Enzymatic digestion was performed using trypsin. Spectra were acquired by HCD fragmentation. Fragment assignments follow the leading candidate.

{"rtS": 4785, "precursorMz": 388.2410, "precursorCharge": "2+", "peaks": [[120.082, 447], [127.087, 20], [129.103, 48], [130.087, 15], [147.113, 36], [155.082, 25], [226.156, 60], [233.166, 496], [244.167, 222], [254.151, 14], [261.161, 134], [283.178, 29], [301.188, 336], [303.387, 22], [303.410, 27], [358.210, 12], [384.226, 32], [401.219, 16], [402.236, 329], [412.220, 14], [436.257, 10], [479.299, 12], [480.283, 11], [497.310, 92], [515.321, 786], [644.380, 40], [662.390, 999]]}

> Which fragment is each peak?
120.08 [immonium F], 127.09 [GP-CO internal], 129.10 [y1-H2O], 130.09 [y1-NH3], 147.11 [y1], 155.08 [GP internal], 226.16 [y2-H2O], 233.17 [a2], 244.17 [y2], 261.16 [b2], 283.18 [y3-H2O], 301.19 [y3], 384.23 [y4-H2O], 402.24 [y4], 497.31 [y5-H2O], 515.32 [y5], 644.38 [y6-H2O], 662.39 [y6]

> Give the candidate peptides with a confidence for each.
IFLTGPK (confidence 99%)

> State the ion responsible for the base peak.
The ion observed at m/z 662.390 is y6. It represents the last 6 residues (FLTGPK), charge 1+.

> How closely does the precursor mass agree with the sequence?
The error is +4.5 ppm relative to the theoretical m/z of 388.2393.

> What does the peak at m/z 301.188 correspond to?
Peak at m/z 301.188, assigned y3: the last 3 residues (GPK), charge 1+.